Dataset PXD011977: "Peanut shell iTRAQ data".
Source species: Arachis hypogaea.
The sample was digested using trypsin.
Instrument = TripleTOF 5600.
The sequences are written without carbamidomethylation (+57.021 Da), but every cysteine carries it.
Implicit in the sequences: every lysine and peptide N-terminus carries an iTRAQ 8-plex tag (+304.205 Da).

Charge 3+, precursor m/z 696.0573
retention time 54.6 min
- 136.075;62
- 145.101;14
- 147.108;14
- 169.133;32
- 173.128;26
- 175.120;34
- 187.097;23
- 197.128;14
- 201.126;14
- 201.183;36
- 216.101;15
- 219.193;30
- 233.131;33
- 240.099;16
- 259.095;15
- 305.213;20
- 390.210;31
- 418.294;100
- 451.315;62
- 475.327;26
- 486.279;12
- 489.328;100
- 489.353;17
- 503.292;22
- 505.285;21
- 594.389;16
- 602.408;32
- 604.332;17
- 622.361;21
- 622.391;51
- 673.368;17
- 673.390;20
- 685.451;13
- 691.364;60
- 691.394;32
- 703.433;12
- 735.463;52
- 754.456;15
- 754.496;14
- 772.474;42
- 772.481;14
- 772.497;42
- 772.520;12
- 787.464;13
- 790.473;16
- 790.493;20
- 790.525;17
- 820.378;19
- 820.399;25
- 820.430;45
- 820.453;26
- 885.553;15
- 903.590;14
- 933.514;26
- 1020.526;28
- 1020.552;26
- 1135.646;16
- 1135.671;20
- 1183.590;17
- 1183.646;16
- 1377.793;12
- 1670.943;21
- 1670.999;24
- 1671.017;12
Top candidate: LALTSLYSLESTISQR [99%]
Elemental formula: C85[13C]7H156N23[15N]O30
Monoisotopic mass: 2085.1624 Da
Cleavages seen: 13 of 15
Protein match: Phosphoribosyl-AMP cyclohydrolase domain-containing protein (Ahy_B06g084447, A0A444YRX3)
Taxon: Arachis hypogaea
Peak annotations: 418.294 -> b1, 489.328 -> b2, 136.075 -> imm Y, 691.364 -> y6, 820.430 -> y7, 175.120 -> y1, 602.408 -> b3, 390.210 -> y3, 1020.526 -> y9, 933.514 -> y8, 187.097 -> y3-NH3 2+, 503.292 -> y4, 305.213 -> whole tag, 790.493 -> b5, 1135.671 -> b8-H2O, 673.368 -> y6-H2O, 1183.590 -> y10, 604.332 -> y5, 885.553 -> b6-H2O, 772.481 -> b5-H2O, 903.590 -> b6, 685.451 -> b4-H2O, 1377.793 -> b10-H2O